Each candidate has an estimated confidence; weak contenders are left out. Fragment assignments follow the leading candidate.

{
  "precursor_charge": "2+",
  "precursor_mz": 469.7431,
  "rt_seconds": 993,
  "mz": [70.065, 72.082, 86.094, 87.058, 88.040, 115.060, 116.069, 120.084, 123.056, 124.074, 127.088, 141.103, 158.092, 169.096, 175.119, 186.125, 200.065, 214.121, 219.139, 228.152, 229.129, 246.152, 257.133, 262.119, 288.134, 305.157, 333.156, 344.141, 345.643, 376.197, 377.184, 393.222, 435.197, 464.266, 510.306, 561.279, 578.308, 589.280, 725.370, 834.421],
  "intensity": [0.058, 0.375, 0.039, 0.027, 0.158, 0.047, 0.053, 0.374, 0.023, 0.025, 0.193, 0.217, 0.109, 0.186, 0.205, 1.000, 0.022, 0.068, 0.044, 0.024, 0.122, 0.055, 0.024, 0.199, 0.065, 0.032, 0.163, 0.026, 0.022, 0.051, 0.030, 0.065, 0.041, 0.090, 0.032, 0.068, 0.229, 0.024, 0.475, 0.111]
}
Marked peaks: 72.082: imm V, 87.058: a1, 158.092: y1-NH3, 175.119: y1, 186.125: a2, 214.121: b2, 229.129: y2-NH3, 246.152: y2, 262.119: FN internal, 333.156: FNA internal, 376.197: y3-NH3, 393.222: y3, 464.266: y4, 561.279: y5-NH3, 578.308: y5, 725.370: y6
Top candidate: NVFNAFAR
Confidence: very high, 99%
Competing matches: none
Modifications: none
Calculated mass: 937.4770 Da
Mass error: -5.7 ppm
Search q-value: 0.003
Source protein: Mitochondrial 2-oxoglutarate/malate carrier protein-like (LOC412424, A0A7M7GM89)
Organism: Apis mellifera
Residues the ladder does not order: N1-V2

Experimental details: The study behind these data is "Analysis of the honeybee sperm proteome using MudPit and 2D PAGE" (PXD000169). Species of origin: Apis mellifera. The study catalogues the proteins of honeybee sperm. Sperm was separated from seminal fluid of pooled ejaculates from sexually mature males and analysed by 2D PAGE with LC-MS of spots and by gel-free MudPIT. The sample: material: sperm; time: adult male, 2-3 weeks after emergence; method: MudPIT, strong cation exchange then C18, Agilent QTOF. The digestion used trypsin.